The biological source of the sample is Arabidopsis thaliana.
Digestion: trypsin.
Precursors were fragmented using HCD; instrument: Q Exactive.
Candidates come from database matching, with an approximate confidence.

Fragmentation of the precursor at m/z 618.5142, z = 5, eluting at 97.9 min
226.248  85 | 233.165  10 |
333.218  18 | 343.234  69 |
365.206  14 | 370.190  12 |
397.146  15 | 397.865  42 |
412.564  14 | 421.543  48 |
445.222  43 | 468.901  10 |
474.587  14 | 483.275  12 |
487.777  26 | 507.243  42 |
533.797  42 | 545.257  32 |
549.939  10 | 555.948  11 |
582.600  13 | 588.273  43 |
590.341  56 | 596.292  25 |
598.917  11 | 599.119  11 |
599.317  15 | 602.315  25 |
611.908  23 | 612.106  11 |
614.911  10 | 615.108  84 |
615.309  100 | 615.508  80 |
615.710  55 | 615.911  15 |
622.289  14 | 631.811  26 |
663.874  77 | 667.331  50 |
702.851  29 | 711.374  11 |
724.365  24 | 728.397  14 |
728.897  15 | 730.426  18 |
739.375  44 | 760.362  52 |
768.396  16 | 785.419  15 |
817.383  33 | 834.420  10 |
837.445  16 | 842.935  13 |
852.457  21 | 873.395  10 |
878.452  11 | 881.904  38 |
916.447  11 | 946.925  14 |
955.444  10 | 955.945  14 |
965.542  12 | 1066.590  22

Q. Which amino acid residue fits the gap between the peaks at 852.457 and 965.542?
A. Subtraction gives 113.085, which matches the residue mass of leucine or isoleucine (L/I) (113.084).

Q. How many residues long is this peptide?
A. 27 residues in total.

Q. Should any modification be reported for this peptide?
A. Affirmative: phosphorylation on S7.

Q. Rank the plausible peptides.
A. RRPVRPS[Phospho]FDAAADNEFITLLHGSDPVK - 99%

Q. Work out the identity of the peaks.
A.
343.234 → y(3)
602.315 → y(6)
739.375 → y(7)
370.190 → y(7)²⁺
852.457 → y(8)
965.542 → y(9)
483.275 → y(9)²⁺
1066.590 → y(10)
533.797 → y(10)²⁺
590.341 → y(11)²⁺
663.874 → y(12)²⁺
728.397 → y(13)²⁺
785.419 → y(14)²⁺
842.935 → y(15)²⁺
878.452 → y(16)²⁺
333.218 → b(5)²⁺
596.292 → b(9)²⁺
397.865 → b(9)³⁺
631.811 → b(10)²⁺
421.543 → b(10)³⁺
667.331 → b(11)²⁺
445.222 → b(11)³⁺
702.851 → b(12)²⁺
468.901 → b(12)³⁺
760.362 → b(13)²⁺
507.243 → b(13)³⁺
817.383 → b(14)²⁺
545.257 → b(14)³⁺
881.904 → b(15)²⁺
588.273 → b(15)³⁺
955.444 → b(16)²⁺
834.420 → y(15)-NH3²⁺
711.374 → b(13)-H3PO4²⁺
768.396 → b(14)-H3PO4²⁺
873.395 → b(15)-NH3²⁺
946.925 → b(16)-NH3²⁺
598.917 → prec-H3PO4⁵⁺
614.911 → prec-H2O⁵⁺
615.108 → prec-NH3⁵⁺
397.146 → int HGSD
599.119 → prec-H3PO4⁵⁺+i
599.317 → prec-H3PO4⁵⁺+2i
615.309 → prec-NH3⁵⁺+i
615.508 → prec-NH3⁵⁺+2i
615.710 → prec-NH3⁵⁺+3i
728.897 → y(13)²⁺+i
955.945 → b(16)²⁺+i

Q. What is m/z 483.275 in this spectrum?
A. m/z 483.275 is due to y(9)²⁺, that is, the last 9 residues (LLHGSDPVK), charge 2+.

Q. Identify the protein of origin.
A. Microtubule-associated protein 70-1 (MAP70.1, Q9C9X0), residues 43 to 69; the same sequence is also encoded elsewhere (other genes: 2).

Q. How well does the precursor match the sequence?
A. We calculate m/z 618.5131, so the error is +1.8 ppm.